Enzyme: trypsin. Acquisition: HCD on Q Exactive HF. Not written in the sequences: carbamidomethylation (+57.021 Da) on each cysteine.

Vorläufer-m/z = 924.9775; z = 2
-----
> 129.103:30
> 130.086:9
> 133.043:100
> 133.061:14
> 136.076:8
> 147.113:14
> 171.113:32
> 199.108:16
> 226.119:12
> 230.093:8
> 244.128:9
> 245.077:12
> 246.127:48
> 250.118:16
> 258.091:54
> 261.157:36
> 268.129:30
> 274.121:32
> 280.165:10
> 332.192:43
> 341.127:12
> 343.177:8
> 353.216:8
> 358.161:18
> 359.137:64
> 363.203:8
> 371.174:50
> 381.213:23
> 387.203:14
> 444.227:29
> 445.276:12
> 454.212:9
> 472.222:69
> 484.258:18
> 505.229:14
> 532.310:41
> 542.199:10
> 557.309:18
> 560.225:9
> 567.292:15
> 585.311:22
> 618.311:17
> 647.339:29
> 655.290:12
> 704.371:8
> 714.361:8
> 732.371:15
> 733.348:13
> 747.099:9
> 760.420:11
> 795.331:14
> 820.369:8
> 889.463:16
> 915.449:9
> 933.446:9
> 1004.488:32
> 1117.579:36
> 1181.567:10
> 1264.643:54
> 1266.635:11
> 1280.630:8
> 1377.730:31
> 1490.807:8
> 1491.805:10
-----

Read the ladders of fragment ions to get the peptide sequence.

The 2+ precursor ion, m/z 924.9775, has neutral mass 1847.940 Da.

From a start of water plus a proton (19.018), the y ions read from the C-terminal end:
y1 147.113: +128.095 = K
y2 261.157: +114.044 = N
y3 332.192: +71.035 = A
y4 445.276: +113.084 = L/I
y5 532.310: +87.034 = S
y6 647.339: +115.029 = D
y7 760.420: +113.081 = L/I
y8 889.463: +129.043 = E
y9 1004.488: +115.025 = D
y10 1117.579: +113.091 = L/I
y11 1264.643: +147.064 = F
y12 1377.730: +113.087 = L/I
y13 1490.807: +113.077 = L/I
Delta mass, final y ion to intact peptide (MH+): 358.14 = a gap of unknown composition

From a start of one proton (1.007), the b ions read from the N-terminal end:
b2 199.108: +198.101 = a mass that would fit P + T
b3 359.137: +160.029 = C(+57.02)
b4 472.222: +113.085 = L/I
b5 585.311: +113.089 = L/I
b6 732.371: +147.060 = F

What the steps support is (198.101 Da)CLLFLDELDSLANK; they leave the rest open. L = Leu or Ile.

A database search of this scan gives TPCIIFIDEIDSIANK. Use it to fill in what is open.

TP weighs 198.100, for the gap of 198.101.
Total: 1847.934 Da calculated, 1847.940 Da from the precursor.

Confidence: almost certain
What each peak is: y1-H2O = 129.103; y1-NH3 = 130.086; imm. C(cam) = 133.043; y1 = 147.113; a2 = 171.113; b2 = 199.108; y2-NH3 = 244.128; DE internal = 245.077; CI-CO internal = 246.127; PC internal = 258.091; y2 = 261.157; CI internal = 274.121; y3 = 332.192; b3-H2O = 341.127; IDE internal = 358.161; b3 = 359.137; PCI internal = 371.174; CII internal = 387.203; a4 = 444.227; y4 = 445.276; b4-H2O = 454.212; b4 = 472.222; PCII internal = 484.258; FIDE internal = 505.229; y5 = 532.310; a5 = 557.309; b5-H2O = 567.292; b5 = 585.311; y6 = 647.339; b6-H2O = 714.361; b6 = 732.371; y7 = 760.420; y8 = 889.463; y9 = 1004.488; y10 = 1117.579; y11 = 1264.643; y12 = 1377.730; y13 = 1490.807; y13 isotope = 1491.805